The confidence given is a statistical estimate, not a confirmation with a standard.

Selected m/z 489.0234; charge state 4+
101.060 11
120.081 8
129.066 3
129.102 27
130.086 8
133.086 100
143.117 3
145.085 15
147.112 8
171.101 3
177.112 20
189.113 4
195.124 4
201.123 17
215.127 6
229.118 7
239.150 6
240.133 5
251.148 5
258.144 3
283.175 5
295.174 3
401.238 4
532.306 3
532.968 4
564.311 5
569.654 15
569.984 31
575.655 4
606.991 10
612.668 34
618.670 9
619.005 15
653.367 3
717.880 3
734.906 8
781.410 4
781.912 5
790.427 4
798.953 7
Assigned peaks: imm(F) 120.08; y1-H2O 129.10; y1-NH3 130.09; y1 147.11; a2 201.12; b2 229.12; y2-NH3 258.14; y8++ 532.31; y12+++ 532.97; y13+++ 575.66; y14+++ 618.67; y14+++ isotope 619.01; y10++ 653.37; y11++ 734.91; y12++ 798.95
Call: VEQKYNKLRQPFFQK [confident]
Formula: C91H141N25O23
Backbone bonds with an ion: 7 of 14
Neutral mass: 1952.064 Da
Residues the ladder does not order: N6-K7, L8-Q14

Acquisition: This one is from Homo sapiens. Conditions of this sample: clinical group: acute myeloid leukemia; method: Q Exactive LC-MS/MS. Digestion: trypsin. Method used for fragmentation: HCD.